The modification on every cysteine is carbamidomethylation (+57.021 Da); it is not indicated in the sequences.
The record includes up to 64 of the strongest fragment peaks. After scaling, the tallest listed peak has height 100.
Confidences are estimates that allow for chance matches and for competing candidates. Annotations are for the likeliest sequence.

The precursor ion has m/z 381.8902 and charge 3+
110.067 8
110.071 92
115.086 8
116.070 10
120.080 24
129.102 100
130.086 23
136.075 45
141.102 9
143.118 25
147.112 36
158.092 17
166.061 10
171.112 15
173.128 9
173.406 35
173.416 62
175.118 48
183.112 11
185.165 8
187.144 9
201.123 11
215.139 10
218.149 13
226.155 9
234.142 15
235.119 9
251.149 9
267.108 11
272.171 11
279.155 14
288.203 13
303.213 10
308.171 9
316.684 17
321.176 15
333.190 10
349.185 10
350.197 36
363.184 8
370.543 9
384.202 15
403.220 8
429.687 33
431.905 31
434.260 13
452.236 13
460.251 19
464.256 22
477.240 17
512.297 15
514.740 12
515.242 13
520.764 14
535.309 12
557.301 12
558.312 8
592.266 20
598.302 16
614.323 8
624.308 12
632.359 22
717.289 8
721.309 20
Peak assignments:
m/z 147.112: y1
m/z 234.142: y2
m/z 321.176: y3
m/z 434.260: y4
m/z 535.309: y5
m/z 632.359: y6
m/z 316.684: y6^2
m/z 512.297: b4
m/z 129.102: y1-H2O
m/z 130.086: y1-NH3
m/z 308.171: y6-NH3^2
m/z 384.202: FVH internal
m/z 110.071: Imm-H
m/z 120.080: Imm-F
Peptide candidates:
#1 KFVHPTLSSK - 99%
Formula: C53H86N14O14; Explained intensity: 34%; Backbone bonds with an ion: 6 of 9; Protein: Receptor expression-enhancing protein 1 (REEP1, Q9H902); Protein positions: 90-99; Protein's organism: Homo sapiens; Residues whose order the peaks leave open: K1-H4

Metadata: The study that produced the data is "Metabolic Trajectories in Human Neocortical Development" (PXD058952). The sample under study is from Homo sapiens. The digest was prepared with trypsin. MS2 spectra: HCD, acquired on Orbitrap Fusion.